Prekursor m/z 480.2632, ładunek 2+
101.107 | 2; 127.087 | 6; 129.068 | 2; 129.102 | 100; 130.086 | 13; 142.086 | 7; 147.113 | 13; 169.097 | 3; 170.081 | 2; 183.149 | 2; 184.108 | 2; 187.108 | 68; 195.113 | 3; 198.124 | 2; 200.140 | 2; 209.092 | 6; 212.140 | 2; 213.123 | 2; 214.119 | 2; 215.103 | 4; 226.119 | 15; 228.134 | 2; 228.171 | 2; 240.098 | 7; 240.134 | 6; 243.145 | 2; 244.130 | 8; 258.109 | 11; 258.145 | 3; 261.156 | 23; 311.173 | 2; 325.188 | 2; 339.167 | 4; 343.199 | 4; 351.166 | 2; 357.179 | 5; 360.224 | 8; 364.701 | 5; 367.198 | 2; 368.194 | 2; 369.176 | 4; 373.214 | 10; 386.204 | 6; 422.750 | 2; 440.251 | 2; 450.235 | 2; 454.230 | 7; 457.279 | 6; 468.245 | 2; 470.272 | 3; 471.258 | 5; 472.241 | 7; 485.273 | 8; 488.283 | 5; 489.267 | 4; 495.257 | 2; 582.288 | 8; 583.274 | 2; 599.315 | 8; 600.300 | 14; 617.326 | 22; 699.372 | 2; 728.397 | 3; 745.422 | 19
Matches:
1. DVKEQVNK (confident, 99%)
PTMs: none | Formula: C40H70N12O15 | Monoisotopic mass: 958.5084 Da | Cleavages seen: 7 of 7 | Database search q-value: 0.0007 | Measured neutral mass: 958.512 Da
Ion assignments: 147.113 = y1, 261.156 = y2, 360.224 = y3, 488.283 = y4, 617.326 = y5, 745.422 = y6, 373.214 = y6(2+), 422.750 = y7(2+), 215.103 = b2, 343.199 = b3, 472.241 = b4, 600.300 = b5, 699.372 = b6, 129.102 = y1-H2O, 130.086 = y1-NH3, 243.145 = y2-H2O, 244.130 = y2-NH3, 470.272 = y4-H2O, 599.315 = y5-H2O, 728.397 = y6-NH3, 364.701 = y6-NH3(2+), 325.188 = b3-H2O, 454.230 = b4-H2O, 582.288 = b5-H2O, 583.274 = b5-NH3, 187.108 = a2, 471.258 = precursor-H2O(2+), 200.140 = int(QV-CO), 214.119 = int(VN), 228.134 = int(QV), 228.171 = int(VK), 240.098 = int(EQ-H2O), 240.134 = int(KE-H2O), 258.109 = int(EQ), 258.145 = int(KE), 339.167 = int(EQV-H2O), 357.179 = int(EQV), 368.194 = int(KEQ-H2O), 386.204 = int(KEQ), 485.273 = int(VKEQ), 101.107 = imm. K

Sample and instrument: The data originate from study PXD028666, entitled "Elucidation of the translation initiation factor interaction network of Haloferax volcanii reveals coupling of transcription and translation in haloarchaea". The biological source of the sample is Haloferax volcanii. Nickel-chelating Sepharose affinity eluates dialyzed, trypsin digested, C18 desalted; nanoLC on 50 cm C18 column, Orbitrap Velos Pro, data-dependent CID or HCD MS/MS; Proteome Discoverer SEQUEST search. The sample: material: cytoplasmic extract, nickel affinity eluate; extract: His6-tag co-affinity isolation, tryptic digest. The proteins had been digested by trypsin. Spectra were acquired by HCD fragmentation; the instrument was LTQ Orbitrap Velos.